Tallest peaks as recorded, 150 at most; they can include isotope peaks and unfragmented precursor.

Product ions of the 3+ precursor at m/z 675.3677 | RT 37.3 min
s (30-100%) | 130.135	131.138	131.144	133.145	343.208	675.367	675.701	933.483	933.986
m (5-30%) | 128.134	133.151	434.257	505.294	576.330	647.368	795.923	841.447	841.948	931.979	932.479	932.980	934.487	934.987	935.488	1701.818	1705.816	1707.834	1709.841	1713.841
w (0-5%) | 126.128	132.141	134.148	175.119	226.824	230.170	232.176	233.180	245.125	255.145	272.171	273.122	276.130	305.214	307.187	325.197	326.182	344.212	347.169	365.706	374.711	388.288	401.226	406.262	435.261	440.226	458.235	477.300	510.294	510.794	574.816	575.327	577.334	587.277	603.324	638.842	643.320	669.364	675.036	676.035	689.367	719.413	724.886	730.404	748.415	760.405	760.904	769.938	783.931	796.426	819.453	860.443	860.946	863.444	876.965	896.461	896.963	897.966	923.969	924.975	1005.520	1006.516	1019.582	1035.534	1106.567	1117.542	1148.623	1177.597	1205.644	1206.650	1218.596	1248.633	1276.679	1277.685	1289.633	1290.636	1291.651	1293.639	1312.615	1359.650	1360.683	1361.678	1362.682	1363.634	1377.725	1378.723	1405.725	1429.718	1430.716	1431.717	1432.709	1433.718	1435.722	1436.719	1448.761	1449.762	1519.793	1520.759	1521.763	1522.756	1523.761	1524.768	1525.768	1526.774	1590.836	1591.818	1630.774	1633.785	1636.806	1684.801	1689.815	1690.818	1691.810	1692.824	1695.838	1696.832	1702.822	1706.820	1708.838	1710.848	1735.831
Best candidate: [+304.2071]-EAAATAGEK[+304.2071]EDAPR (firm)
PTMs: a TMTpro tag on the N-terminus and a TMTpro tag on K9; Mass error: -0.9 ppm; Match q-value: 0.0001
What each peak is: 175.12 = y1, 272.17 = y2, 343.21 = y3, 458.24 = y4, 587.28 = y5, 1019.58 = y6, 510.29 = y6++, 1148.62 = y7, 574.82 = y7++, 1205.64 = y8, 603.32 = y8++, 1276.68 = y9, 638.84 = y9++, 1377.73 = y10, 689.37 = y10++, 1448.76 = y11, 724.89 = y11++, 1519.79 = y12, 760.41 = y12++, 1590.84 = y13, 795.92 = y13++, 434.26 = b1, 505.29 = b2, 576.33 = b3, 647.37 = b4, 748.42 = b5, 819.45 = b6, 1005.52 = b8, 719.41 = b9++, 783.93 = b10++, 841.45 = b11++, 876.97 = b12++, 255.15 = y2-NH3, 325.20 = y3-H2O, 326.18 = y3-NH3, 440.23 = y4-H2O, 730.40 = b5-H2O, 406.26 = a1, 477.30 = a2, 669.36 = prec-H2O+++, 675.37 = prec+++, 305.21 = intact tag, 126.13 = tag reporter, 128.13 = tag reporter, 130.14 = tag reporter, 131.14 = tag reporter, 131.14 = tag reporter, 132.14 = tag reporter, 133.15 = tag reporter, 133.15 = tag reporter, 134.15 = tag reporter, 344.21 = y3 isotope, 435.26 = b1 isotope, 510.79 = y6++ isotope, 577.33 = b3 isotope, 675.70 = prec+++ isotope, 676.04 = prec+++ 2nd isotope, 760.90 = y12++ isotope, 796.43 = y13++ isotope, 841.95 = b11++ isotope, 1006.52 = b8 isotope, 1206.65 = y8 isotope, 1277.69 = y9 isotope, 1378.72 = y10 isotope, 1449.76 = y11 isotope

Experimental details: Digested with trypsin. Which instrument? Orbitrap Fusion Lumos.